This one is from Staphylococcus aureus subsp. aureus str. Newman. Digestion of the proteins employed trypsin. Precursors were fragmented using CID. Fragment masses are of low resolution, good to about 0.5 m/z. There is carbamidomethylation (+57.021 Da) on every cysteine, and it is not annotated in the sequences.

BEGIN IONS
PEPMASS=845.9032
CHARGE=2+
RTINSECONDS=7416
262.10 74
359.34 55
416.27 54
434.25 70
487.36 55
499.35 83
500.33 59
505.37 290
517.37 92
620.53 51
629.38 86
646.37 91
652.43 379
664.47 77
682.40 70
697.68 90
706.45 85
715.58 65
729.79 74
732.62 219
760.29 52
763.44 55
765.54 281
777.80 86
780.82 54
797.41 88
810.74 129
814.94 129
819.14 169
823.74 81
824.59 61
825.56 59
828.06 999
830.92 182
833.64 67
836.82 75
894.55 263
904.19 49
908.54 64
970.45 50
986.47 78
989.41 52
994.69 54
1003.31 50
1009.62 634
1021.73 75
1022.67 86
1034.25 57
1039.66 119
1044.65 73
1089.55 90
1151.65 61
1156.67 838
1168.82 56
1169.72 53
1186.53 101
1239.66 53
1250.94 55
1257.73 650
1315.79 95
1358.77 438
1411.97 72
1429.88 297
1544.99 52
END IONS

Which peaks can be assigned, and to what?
[(505.37, "y4"), (652.43, "y5 +F"), (765.54, "y6 +L"), (894.55, "y7 +E"), (1009.62, "y8 +D"), (1156.67, "y9 +F"), (1257.73, "y10 +T"), (629.38, "y10^2+"), (1358.77, "y11 +T"), (1429.88, "y12 +A"), (715.58, "y12^2+"), (262.10, "b2 +FN"), (434.25, "b4 +AT"), (682.40, "b6 +TF"), (797.41, "b7 +D"), (1039.66, "b9 +EL"), (1186.53, "b10 +F"), (1315.79, "b11 +E"), (359.34, "y3-NH3"), (487.36, "y4-H2O"), (1239.66, "y10-H2O"), (620.53, "y10-H2O^2+"), (706.45, "y12-H2O^2+"), (763.44, "y13-H2O^2+"), (416.27, "b4-H2O"), (517.37, "b5-H2O"), (664.47, "b6-H2O"), (908.54, "b8-H2O"), (1022.67, "b9-NH3")]

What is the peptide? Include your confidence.
FNATTFDELFEQTK (very high)